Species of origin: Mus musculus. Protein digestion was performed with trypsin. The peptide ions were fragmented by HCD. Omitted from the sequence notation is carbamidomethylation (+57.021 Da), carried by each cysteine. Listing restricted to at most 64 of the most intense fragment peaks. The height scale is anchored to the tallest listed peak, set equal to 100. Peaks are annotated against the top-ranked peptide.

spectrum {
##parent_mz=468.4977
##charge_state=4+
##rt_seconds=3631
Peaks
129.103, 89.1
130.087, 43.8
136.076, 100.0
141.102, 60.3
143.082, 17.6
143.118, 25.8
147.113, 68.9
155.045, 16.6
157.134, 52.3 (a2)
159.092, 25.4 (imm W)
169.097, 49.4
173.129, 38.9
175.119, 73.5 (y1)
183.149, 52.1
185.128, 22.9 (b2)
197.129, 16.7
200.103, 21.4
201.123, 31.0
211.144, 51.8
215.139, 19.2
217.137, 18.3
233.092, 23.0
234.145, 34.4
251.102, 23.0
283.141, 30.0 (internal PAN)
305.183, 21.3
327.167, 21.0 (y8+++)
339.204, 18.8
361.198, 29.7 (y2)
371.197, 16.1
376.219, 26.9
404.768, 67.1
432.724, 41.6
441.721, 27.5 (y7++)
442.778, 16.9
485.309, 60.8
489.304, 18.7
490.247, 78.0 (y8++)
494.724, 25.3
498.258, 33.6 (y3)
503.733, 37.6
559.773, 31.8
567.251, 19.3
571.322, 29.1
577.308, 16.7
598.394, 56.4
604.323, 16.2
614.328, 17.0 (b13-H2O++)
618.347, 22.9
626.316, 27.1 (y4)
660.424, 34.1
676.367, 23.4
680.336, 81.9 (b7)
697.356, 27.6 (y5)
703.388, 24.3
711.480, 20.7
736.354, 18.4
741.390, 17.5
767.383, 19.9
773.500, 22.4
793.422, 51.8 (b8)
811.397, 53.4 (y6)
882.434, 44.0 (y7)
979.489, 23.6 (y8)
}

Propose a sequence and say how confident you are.
IASHGVDLVPANAQHWR
Probability: 0.99
Likely interfering peptide: QGMKPEHAGSLIELAASK [z=4] - y1 (147.11), y2 (234.15), y3 (305.18), y4 (376.22), y5 (489.30), y6 (618.35)